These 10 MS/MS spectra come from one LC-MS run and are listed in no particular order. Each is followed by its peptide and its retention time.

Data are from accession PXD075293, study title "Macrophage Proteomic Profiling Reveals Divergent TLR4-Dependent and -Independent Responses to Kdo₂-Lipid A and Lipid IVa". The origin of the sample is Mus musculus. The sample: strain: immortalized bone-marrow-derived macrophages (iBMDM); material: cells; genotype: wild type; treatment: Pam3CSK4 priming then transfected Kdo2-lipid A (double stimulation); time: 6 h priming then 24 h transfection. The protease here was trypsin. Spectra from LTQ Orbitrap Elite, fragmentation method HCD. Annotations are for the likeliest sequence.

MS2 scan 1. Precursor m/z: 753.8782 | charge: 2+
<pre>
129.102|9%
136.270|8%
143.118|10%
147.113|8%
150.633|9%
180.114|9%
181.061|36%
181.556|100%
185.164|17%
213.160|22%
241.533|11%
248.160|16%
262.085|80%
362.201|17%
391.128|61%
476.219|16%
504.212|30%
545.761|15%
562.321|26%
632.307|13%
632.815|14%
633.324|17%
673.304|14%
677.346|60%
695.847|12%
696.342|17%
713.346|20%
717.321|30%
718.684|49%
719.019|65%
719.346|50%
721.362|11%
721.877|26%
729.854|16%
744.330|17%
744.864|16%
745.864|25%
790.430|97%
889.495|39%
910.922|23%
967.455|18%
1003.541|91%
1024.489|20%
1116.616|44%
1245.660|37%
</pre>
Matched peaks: 147.11 = y(1); 248.16 = y(2); 362.20 = y(3); 562.32 = y(5); 677.35 = y(6); 790.43 = y(7); 889.50 = y(8); 1003.54 = y(9); 1116.62 = y(10); 1245.66 = y(11); 262.09 = b(2); 391.13 = b(3); 504.21 = b(4); 717.32 = b(6); 129.10 = y(1)-H2O; 476.22 = a(4); 721.88 = precursor-CH4SO++; 744.86 = precursor-H2O++; 185.16 = internal VL-CO; 213.16 = internal VL
Proposed peptide: NM(ox)ELNVLDSLNTK [99%]
Eluted at 86.3 min

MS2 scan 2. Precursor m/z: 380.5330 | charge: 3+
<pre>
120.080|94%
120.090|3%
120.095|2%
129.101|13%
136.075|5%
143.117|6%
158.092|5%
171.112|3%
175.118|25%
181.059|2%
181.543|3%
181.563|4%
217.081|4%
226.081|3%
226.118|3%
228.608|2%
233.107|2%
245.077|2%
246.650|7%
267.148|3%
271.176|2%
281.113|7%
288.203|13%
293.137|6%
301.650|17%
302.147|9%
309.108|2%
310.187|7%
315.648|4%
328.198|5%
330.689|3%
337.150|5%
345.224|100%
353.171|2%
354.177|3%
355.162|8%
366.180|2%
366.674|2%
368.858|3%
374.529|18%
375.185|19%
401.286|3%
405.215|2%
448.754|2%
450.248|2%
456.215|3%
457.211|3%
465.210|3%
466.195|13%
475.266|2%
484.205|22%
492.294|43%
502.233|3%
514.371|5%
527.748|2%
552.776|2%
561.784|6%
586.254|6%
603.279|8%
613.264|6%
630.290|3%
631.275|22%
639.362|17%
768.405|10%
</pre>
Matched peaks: 175.12 = y(1); 288.20 = y(2); 345.22 = y(3); 492.29 = y(4); 246.65 = y(4)++; 639.36 = y(5); 768.41 = y(6); 448.75 = y(7)++; 158.09 = y(1)-NH3; 271.18 = y(2)-NH3; 328.20 = y(3)-NH3; 475.27 = y(4)-NH3; 226.08 = b(2)-H2O; 354.18 = b(3)-H2O; 355.16 = b(3)-NH3; 484.21 = b(4)-NH3; 630.29 = b(5)-H2O; 631.28 = b(5)-NH3; 315.65 = b(5)-H2O++; 374.53 = precursor-H2O+++; 143.12 = internal GL-CO; 171.11 = internal GL; 405.22 = internal KEF; 120.08 = immonium F
Proposed peptide: QDKEFFGLR [99%]
Eluted at 67.1 min

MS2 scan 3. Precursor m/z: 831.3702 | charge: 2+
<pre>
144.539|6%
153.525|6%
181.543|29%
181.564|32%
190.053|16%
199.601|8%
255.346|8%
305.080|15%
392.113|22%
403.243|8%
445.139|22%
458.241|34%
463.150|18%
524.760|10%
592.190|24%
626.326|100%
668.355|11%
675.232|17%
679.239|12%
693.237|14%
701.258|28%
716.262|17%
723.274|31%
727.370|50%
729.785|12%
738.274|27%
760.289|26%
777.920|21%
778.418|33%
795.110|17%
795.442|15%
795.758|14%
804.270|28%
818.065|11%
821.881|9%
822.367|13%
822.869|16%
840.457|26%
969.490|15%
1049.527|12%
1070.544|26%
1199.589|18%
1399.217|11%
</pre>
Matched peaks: 458.24 = y(4); 626.33 = y(6); 727.37 = y(7); 840.46 = y(8); 969.49 = y(9); 1070.54 = y(10); 1199.59 = y(11); 190.05 = b(1); 305.08 = b(2); 392.11 = b(3); 463.15 = b(4); 592.19 = b(5); 693.24 = b(6); 445.14 = b(4)-H2O; 675.23 = b(6)-H2O; 804.27 = b(7)-H2O; 822.37 = precursor-H2O++; 822.87 = precursor-H2O++ 13C
Proposed peptide: (ac)-M(ox)DSAETELTPAPEGR [99%]
Eluted at 73.3 min

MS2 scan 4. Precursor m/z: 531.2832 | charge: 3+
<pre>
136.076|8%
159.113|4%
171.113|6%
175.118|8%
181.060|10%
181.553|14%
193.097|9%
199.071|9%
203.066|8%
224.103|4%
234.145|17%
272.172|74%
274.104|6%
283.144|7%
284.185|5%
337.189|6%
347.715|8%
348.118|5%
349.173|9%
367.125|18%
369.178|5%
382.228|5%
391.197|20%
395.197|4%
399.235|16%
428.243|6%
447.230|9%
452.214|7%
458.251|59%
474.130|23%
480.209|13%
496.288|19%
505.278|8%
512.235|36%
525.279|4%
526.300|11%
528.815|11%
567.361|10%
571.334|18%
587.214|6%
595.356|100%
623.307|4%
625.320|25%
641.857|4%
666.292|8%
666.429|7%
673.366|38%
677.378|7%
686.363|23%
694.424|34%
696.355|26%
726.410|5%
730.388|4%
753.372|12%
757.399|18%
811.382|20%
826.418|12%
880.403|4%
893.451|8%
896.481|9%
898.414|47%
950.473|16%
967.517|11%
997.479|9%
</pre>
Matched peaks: 234.15 = y(2); 349.17 = y(3); 512.24 = y(4); 625.32 = y(5); 696.36 = y(6); 811.38 = y(7); 898.41 = y(8); 997.48 = y(9); 399.24 = b(3); 496.29 = b(4); 595.36 = b(5); 694.42 = b(6); 347.72 = b(6)++; 896.48 = b(8); 967.52 = b(9); 880.40 = y(8)-H2O; 382.23 = b(7)-H2O++; 567.36 = a(5); 666.43 = a(6); 525.28 = precursor-H2O+++; 203.07 = internal SD; 274.10 = internal SDA; 136.08 = immonium Y
Proposed peptide: RLEPVVSDAIYDSK [99%]
Eluted at 68.8 min

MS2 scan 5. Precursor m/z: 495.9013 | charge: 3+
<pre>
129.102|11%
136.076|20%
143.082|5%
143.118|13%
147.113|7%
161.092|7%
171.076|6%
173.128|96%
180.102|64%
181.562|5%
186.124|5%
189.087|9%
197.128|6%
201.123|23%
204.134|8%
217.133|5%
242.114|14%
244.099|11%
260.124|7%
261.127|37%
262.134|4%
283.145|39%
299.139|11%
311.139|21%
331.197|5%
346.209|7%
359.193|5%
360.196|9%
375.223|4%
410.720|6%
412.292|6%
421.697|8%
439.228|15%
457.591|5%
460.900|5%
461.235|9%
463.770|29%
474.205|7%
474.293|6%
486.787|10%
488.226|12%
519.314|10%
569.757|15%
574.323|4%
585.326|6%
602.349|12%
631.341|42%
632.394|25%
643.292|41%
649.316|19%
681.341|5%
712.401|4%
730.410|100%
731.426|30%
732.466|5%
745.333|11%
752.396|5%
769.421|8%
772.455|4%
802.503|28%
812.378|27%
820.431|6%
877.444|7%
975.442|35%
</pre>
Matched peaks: 147.11 = y(1); 649.32 = y(6); 812.38 = y(7); 975.44 = y(8); 488.23 = y(8)++; 569.76 = y(9)++; 643.29 = y(10)++; 201.12 = b(2); 129.10 = y(1)-H2O; 173.13 = a(2); 474.21 = internal FYY; 136.08 = immonium Y
Proposed peptide: TVFYYYGSDKDK [99%]
Eluted at 61.6 min

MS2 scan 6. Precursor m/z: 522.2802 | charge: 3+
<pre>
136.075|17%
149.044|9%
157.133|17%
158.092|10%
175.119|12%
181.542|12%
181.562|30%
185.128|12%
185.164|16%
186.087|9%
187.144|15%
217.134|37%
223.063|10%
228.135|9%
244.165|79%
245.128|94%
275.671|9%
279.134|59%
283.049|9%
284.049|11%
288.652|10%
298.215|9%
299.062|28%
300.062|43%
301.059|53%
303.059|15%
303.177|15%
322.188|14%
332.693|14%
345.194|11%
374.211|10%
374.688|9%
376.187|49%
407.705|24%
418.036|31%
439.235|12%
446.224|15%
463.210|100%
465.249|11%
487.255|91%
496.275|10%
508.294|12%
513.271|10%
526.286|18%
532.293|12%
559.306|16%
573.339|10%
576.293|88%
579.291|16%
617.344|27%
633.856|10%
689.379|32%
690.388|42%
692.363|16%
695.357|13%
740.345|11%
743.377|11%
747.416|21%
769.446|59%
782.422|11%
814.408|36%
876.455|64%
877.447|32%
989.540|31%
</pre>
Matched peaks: 175.12 = y(1); 303.18 = y(2); 463.21 = y(3); 576.29 = y(4); 288.65 = y(4)++; 689.38 = y(5); 345.19 = y(5)++; 185.13 = b(2); 322.19 = b(3); 690.39 = b(7); 747.42 = b(8); 374.21 = b(8)++; 876.46 = b(9); 989.54 = b(10); 158.09 = y(1)-NH3; 157.13 = a(2)
Proposed peptide: LAHPSLAGELLC(cam)QR [99%]
Eluted at 74.3 min

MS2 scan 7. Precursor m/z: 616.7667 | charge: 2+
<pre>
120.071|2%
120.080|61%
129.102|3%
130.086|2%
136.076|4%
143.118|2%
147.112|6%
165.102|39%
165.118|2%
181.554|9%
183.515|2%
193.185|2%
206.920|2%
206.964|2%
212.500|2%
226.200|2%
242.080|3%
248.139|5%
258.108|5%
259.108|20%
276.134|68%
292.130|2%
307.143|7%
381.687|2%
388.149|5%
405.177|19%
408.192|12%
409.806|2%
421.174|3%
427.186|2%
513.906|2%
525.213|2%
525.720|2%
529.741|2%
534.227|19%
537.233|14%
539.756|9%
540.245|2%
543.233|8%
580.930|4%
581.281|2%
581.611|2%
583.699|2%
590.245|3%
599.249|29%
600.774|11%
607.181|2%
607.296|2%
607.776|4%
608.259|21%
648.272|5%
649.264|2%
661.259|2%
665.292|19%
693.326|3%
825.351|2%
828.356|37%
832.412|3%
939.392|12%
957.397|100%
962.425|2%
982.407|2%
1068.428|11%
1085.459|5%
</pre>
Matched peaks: 147.11 = y(1); 307.14 = y(2); 408.19 = y(3); 537.23 = y(4); 665.29 = y(5); 828.36 = y(6); 957.40 = y(7); 1085.46 = y(8); 543.23 = y(8)++; 276.13 = b(2); 405.18 = b(3); 129.10 = y(1)-H2O; 130.09 = y(1)-NH3; 648.27 = y(5)-NH3; 939.39 = y(7)-H2O; 534.23 = y(8)-H2O++; 259.11 = b(2)-NH3; 388.15 = b(3)-NH3; 248.14 = a(2); 608.26 = precursor-NH3++; 258.11 = internal QE; 292.13 = internal YQ; 421.17 = internal QEY; 120.08 = immonium F; 136.08 = immonium Y
Proposed peptide: FQEYQETC(cam)K [99%]
Eluted at 42.9 min

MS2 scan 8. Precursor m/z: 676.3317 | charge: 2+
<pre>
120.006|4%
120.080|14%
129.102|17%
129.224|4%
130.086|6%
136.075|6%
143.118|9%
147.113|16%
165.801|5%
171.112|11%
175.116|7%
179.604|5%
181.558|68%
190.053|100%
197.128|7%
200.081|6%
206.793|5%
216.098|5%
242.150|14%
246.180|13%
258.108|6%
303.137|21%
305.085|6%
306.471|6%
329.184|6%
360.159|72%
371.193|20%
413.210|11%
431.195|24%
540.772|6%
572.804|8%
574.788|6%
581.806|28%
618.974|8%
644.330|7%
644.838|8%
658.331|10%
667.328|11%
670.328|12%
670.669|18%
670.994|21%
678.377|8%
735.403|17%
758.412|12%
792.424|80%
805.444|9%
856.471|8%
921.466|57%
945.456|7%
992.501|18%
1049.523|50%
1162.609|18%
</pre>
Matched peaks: 147.11 = y(1); 246.18 = y(2); 678.38 = y(6); 735.40 = y(7); 792.42 = y(8); 921.47 = y(9); 992.50 = y(10); 1049.52 = y(11); 1162.61 = y(12); 581.81 = y(12)++; 190.05 = b(1); 303.14 = b(2); 360.16 = b(3); 431.20 = b(4); 129.10 = y(1)-H2O; 130.09 = y(1)-NH3; 572.80 = y(12)-H2O++; 644.33 = precursor-CH4SO++; 667.33 = precursor-H2O++; 143.12 = internal LG-CO; 171.11 = internal LG; 242.15 = internal LGA; 258.11 = internal GAE; 371.19 = internal LGAE; 120.08 = immonium F; 644.84 = precursor-CH4SO++ 13C
Proposed peptide: (ac)-M(ox)LGAEGGEGFVVK [99%]
Eluted at 91.7 min

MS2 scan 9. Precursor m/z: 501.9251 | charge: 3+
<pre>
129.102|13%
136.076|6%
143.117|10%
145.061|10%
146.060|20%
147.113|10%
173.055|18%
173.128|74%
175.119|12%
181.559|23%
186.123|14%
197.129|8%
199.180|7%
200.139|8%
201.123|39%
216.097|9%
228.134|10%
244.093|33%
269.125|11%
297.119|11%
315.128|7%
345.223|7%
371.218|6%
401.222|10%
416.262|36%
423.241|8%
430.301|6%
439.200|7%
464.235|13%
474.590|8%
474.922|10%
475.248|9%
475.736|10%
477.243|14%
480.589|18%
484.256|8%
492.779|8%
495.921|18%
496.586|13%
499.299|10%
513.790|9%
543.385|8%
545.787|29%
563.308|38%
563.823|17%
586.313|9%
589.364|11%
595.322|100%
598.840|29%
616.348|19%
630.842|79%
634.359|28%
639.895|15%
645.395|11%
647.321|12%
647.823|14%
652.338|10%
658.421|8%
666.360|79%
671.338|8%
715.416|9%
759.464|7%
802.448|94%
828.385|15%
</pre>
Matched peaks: 175.12 = y(1); 345.22 = y(3); 416.26 = y(4); 545.79 = y(9)++; 595.32 = y(10)++; 630.84 = y(11)++; 666.36 = y(12)++; 173.06 = b(2); 244.09 = b(3); 315.13 = b(4); 828.39 = b(8); 499.30 = y(5)-CH4SO; 513.79 = y(9)-CH4SO++; 586.31 = y(10)-H2O++; 598.84 = y(11)-CH4SO++; 634.36 = y(12)-CH4SO++; 297.12 = b(4)-H2O; 145.06 = a(2); 216.10 = a(3); 480.59 = precursor-CH4SO+++; 495.92 = precursor-H2O+++
Proposed peptide: GDAAVREELM(ox)AAVR [99%]
Eluted at 64.9 min

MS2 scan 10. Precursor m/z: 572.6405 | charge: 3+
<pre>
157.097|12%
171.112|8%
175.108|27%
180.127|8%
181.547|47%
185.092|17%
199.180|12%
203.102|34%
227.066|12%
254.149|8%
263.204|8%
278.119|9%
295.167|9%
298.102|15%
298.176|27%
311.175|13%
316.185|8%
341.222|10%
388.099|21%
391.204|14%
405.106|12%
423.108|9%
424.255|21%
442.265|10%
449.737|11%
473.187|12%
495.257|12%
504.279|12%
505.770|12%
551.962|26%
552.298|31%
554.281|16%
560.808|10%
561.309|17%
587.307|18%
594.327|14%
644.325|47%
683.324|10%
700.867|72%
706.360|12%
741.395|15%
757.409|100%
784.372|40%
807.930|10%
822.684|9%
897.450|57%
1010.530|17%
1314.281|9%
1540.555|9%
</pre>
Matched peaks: 554.28 = y(4); 683.32 = y(5); 784.37 = y(6); 897.45 = y(7); 1010.53 = y(8); 505.77 = y(8)++; 587.31 = y(9)++; 644.33 = y(10)++; 700.87 = y(11)++; 757.41 = y(12)++; 807.93 = y(13)++; 203.10 = b(2); 316.19 = b(3); 185.09 = b(2)-H2O; 298.18 = b(3)-H2O; 175.11 = a(2); 442.27 = internal TLLN; 504.28 = internal LLNY
Proposed peptide: TTLLNYILTEQHNR [99%]
Eluted at 93.4 min